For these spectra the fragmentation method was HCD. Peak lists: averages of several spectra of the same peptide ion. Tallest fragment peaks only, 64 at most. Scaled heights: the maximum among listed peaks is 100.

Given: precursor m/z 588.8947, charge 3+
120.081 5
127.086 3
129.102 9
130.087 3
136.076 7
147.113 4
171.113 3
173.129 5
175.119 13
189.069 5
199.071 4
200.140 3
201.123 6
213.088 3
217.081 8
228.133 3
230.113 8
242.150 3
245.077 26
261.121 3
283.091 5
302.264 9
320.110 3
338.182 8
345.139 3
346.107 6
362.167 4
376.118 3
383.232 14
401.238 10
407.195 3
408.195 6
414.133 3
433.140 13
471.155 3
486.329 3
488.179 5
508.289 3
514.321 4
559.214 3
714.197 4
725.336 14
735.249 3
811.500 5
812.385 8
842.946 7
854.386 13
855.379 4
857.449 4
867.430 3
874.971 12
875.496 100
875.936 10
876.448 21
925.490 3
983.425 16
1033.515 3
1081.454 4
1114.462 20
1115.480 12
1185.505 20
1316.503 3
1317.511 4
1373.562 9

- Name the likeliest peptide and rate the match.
  DEMGM[Oxidation]AMEEGC[Carbamidomethyl]GIYR, 85%; alternatively DEM[Oxidation]GMAMEEGC[Carbamidomethyl]GIYR, 10%

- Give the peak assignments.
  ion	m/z
b2	245.077
y9	1114.462
y10	1185.505
y8	983.425
y6	725.336
y7	854.386
b4	433.140
y1	175.119
y9 isotope	1115.480
y2	338.182
a2	217.081
imm. Y	136.076
y7 isotope	855.379
y4	508.289
b3	376.118

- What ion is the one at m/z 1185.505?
  m/z: 1185.505 | Ion: y10 | Description: the last 10 residues (AMEEGCGIYR), charge 1+

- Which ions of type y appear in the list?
  y1, y2, y4, y6, y7, y8, y9 and y10.